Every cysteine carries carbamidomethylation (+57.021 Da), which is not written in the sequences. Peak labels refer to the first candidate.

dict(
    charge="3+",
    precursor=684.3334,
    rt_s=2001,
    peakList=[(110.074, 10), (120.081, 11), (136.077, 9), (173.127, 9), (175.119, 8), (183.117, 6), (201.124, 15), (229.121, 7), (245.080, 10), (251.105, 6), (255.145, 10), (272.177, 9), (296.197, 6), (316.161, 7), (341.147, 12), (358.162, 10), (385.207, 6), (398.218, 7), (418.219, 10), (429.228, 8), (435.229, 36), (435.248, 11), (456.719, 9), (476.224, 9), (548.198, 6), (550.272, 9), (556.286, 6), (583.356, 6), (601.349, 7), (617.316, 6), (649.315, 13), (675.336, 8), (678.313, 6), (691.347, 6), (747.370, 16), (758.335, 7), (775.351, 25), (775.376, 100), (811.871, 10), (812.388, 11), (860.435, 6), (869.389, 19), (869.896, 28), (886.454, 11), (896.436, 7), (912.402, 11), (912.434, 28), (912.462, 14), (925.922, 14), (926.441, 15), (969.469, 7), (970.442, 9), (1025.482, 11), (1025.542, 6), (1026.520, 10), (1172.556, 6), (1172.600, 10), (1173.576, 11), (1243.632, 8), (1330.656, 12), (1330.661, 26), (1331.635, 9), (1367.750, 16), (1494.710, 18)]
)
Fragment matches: 175.119 = y1 +R | 272.177 = y2 +P | 435.229 = y3 +Y | 550.272 = y4 +D | 678.313 = y5 +Q | 775.376 = y6 +P | 912.434 = y7 +H | 456.719 = y7 2+ | 1172.600 = y9 +FL | 1243.632 = y10 +A | 1330.656 = y11 +S | 747.370 = y12 2+ +Y | 811.871 = y13 2+ +E | 869.389 = y14 2+ +D | 925.922 = y15 2+ +L | 969.469 = y16 2+ +S | 201.124 = b2 +LS | 429.228 = b4 +LD | 255.145 = y2-NH3 | 758.335 = y6-NH3 | 296.197 = b3-H2O | 173.127 = a2 | 251.105 = int YS | 341.147 = int PQD | 358.162 = int LDE | 398.218 = int FLH | 110.074 = H immonium | 120.081 = F immonium | 136.077 = Y immonium | 869.896 = y14 2+ 13C
Proposed peptide: LSLDEYSAFLHPQDYPR, near certain, 99%
Modifications: none; Theoretical neutral mass: 2049.9796 Da; Mass error: -0.6 ppm; Intensity explained: 57%; Bonds covered: 15 of 16; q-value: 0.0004; Precursor neutral mass: 2049.978 Da; Residues the ladder does not order: F9-L10

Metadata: Biological source: Taenia hydatigena. Cleaved with trypsin. What were the spectra measured on? TripleTOF 5600.